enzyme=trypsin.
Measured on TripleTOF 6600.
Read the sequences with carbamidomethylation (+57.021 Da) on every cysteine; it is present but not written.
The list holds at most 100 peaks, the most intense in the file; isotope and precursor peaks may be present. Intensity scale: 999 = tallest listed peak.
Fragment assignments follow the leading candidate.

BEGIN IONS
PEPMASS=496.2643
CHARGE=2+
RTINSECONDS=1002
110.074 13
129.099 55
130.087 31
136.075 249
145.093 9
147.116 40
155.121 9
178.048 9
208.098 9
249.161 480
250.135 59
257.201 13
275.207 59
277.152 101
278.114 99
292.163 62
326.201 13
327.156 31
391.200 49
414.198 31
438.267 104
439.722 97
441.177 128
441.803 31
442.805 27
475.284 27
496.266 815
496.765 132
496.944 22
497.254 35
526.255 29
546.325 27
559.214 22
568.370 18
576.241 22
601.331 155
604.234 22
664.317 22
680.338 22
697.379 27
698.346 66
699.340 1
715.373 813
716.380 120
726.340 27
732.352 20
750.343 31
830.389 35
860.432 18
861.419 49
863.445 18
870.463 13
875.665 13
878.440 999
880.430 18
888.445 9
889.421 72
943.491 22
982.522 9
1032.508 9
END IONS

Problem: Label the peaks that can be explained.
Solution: y1 (147.116), y2 (275.207), y3 (438.267), y4 (601.331), y5 (715.373), y6 (878.440), y6++ (439.722), b2 (277.152), b3 (391.200), y1-NH3 (130.087), y5-NH3 (698.346), y6-NH3 (861.419), b6-H2O++ (414.198), a2 (249.161), p++ (496.266), int. YN (278.114), int. YK (292.163), int. YNY (441.177), int. YNYY (604.234), Y immonium (136.075), p++ isotope (496.765), y5 isotope (716.380)

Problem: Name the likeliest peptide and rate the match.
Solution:
  IYNYYKK, almost certain

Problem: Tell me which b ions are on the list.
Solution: b2 and b3.

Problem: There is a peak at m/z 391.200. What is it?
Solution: The m/z 391.200 peak is b3, meaning the first 3 residues (IYN), charge 1+.

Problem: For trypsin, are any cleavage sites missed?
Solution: Yes, 1; the enzyme did not cut after K6.